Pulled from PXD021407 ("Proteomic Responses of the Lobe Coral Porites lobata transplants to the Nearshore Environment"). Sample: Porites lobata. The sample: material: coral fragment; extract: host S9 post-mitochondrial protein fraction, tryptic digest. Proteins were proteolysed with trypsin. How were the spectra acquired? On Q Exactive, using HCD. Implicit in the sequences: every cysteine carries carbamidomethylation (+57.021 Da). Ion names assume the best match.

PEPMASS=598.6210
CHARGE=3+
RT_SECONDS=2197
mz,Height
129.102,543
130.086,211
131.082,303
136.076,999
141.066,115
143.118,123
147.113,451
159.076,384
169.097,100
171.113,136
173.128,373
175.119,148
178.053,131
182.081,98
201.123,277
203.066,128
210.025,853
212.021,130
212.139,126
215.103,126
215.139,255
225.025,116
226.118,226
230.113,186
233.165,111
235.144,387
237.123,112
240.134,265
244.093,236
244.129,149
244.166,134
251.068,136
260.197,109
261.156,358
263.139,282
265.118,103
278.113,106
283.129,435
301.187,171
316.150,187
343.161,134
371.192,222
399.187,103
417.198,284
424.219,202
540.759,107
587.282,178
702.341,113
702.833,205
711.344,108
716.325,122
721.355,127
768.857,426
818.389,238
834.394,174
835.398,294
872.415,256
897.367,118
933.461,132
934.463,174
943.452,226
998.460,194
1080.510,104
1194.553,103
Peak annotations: 129.102: y_1-H2O; 130.086: y_1-NH3; 131.082: y_2(2+); 136.076: imm(Y); 141.066: b_2-H2O; 147.113: y_1; 159.076: b_2; 173.128: internal-TV-CO; 201.123: internal-TV; 215.103: internal-VD; 240.134: b_3-H2O; 244.093: internal-DQ; 244.129: y_2-NH3; 261.156: y_2; 278.113: internal-YN; 316.150: internal-TVD; 343.161: internal-VDQ; 417.198: b_8-H2O(2+); 424.219: y_3; 540.759: y_9(2+); 587.282: y_4; 702.341: y_12-H2O(2+); 702.833: y_12-NH3(2+); 711.344: y_12(2+); 716.325: y_5; 768.857: y_13(2+); 818.389: y_14(2+); 872.415: y_7; 943.452: y_8; 1080.510: y_9; 1194.553: y_10
Top candidate: GTVDQVNHAGVEYYNK - near certain, 99%
Intensity explained: 56% | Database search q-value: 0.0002 | Organism: Porites lobata | Neutral mass: 1792.841 Da